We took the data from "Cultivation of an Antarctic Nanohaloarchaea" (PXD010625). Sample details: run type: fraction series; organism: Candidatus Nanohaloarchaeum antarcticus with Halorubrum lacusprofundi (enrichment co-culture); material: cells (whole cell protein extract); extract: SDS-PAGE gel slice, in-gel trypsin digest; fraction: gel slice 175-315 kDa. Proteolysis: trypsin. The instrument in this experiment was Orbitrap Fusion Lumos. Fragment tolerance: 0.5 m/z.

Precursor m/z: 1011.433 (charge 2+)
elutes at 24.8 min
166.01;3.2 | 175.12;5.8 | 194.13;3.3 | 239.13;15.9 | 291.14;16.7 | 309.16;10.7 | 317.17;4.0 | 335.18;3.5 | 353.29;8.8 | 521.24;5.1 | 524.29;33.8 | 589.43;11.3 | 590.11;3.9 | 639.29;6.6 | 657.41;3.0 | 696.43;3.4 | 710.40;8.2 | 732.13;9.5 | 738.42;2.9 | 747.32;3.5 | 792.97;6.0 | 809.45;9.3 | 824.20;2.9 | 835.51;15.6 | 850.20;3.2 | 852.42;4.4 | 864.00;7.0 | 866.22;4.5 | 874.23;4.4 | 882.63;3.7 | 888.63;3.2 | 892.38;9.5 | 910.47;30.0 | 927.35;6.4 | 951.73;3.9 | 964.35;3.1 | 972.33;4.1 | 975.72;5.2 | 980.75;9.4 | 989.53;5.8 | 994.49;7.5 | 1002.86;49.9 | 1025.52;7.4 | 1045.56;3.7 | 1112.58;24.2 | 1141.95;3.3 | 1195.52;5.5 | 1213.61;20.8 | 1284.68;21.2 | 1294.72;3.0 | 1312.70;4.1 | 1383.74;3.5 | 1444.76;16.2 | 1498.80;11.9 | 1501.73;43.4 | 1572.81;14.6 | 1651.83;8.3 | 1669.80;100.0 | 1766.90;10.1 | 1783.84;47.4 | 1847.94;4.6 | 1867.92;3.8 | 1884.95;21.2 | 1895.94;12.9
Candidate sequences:
  HTNPAGC[Carbamidomethyl]ATSDTVADAYDR, 0.99
Monoisotopic mass: 2020.8545 Da | Bonds covered: 12 of 18 | Neutral mass: 2020.851 Da | Order taken from the database: A8-S10, D11-V13, A16-D18
What each peak is:
1669.80,y16
1002.86,prec-H2O²⁺
1783.84,y17
1501.73,y14
524.29,y4
910.47,b9 or y8
1112.58,y10 or b11
1284.68,y12
1884.95,y18
1213.61,y11 or b12
1444.76,y13
239.13,b2
835.51,y16²⁺
1572.81,y15
1498.80,b15
1766.90,y17-NH3
892.38,b9-H2O or y17²⁺
809.45,b8 or y7
353.29,b3
1651.83,y16-H2O
710.40,y6
1025.52,y9
639.29,y5
175.12,y1
521.24,b5
1847.94,b18
1312.70,b13
1867.92,y18-NH3
1383.74,b14
335.18,b3-H2O
1294.72,b13-H2O
738.42,b7